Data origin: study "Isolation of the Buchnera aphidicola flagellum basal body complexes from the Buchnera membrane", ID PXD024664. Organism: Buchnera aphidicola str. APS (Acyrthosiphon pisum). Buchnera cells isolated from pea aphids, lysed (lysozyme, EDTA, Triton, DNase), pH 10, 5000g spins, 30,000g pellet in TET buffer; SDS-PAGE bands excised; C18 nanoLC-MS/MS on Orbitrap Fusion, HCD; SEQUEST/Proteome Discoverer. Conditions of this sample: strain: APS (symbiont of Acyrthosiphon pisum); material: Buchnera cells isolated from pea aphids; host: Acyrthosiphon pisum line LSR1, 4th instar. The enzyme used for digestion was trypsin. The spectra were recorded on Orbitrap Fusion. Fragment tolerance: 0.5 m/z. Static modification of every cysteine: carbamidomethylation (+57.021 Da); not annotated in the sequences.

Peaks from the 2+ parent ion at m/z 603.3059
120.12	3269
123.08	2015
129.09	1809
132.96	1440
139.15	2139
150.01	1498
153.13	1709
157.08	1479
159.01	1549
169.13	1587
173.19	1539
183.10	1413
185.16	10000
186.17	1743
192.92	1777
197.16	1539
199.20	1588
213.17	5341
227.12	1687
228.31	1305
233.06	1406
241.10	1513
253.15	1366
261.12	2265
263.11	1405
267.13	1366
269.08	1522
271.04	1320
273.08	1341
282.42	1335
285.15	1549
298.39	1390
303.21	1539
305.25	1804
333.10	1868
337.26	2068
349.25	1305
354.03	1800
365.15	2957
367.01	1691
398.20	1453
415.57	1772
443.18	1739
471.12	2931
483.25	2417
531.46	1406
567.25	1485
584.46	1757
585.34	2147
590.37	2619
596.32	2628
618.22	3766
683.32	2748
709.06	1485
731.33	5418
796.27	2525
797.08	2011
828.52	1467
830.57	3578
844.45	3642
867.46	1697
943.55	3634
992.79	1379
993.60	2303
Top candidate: VLSDMHFLIM
ID confidence: very strong, 99%
Mods: none
Formula: C55H88N12O14S2
Monoisotopic mass: 1204.5984 Da
Mass error: -1.0 ppm
Matched intensity: 25%
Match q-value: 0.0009
Source protein: Dihydrolipoyllysine-residue acetyltransferase component of pyruvate dehydrogenase complex (aceF, P57302)
Stretches of unproven order: V1-L2, S3-H6
Fragment annotation:
120.12	3269 (immonium F)
123.08	2015 (?)
129.09	1809 (?)
132.96	1440 (?)
139.15	2139 (?)
150.01	1498 (y1)
153.13	1709 (?)
157.08	1479 (?)
159.01	1549 (?)
169.13	1587 (?)
173.19	1539 (?)
183.10	1413 (?)
185.16	10000 (a2)
186.17	1743 (?)
192.92	1777 (?)
197.16	1539 (?)
199.20	1588 (?)
213.17	5341 (b2)
227.12	1687 (?)
228.31	1305 (?)
233.06	1406 (?)
241.10	1513 (?)
253.15	1366 (?)
261.12	2265 (?)
263.11	1405 (y2)
267.13	1366 (?)
269.08	1522 (?)
271.04	1320 (?)
273.08	1341 (?)
282.42	1335 (?)
285.15	1549 (?)
298.39	1390 (?)
303.21	1539 (?)
305.25	1804 (?)
333.10	1868 (?)
337.26	2068 (?)
349.25	1305 (?)
354.03	1800 (?)
365.15	2957 (?)
367.01	1691 (?)
398.20	1453 (?)
415.57	1772 (?)
443.18	1739 (?)
471.12	2931 (?)
483.25	2417 (?)
531.46	1406 (?)
567.25	1485 (?)
584.46	1757 (?)
585.34	2147 (?)
590.37	2619 (?)
596.32	2628 (?)
618.22	3766 (?)
683.32	2748 (b6)
709.06	1485 (?)
731.33	5418 (?)
796.27	2525 (?)
797.08	2011 (?)
828.52	1467 (?)
830.57	3578 (b7)
844.45	3642 (?)
867.46	1697 (?)
943.55	3634 (b8)
992.79	1379 (?)
993.60	2303 (y8)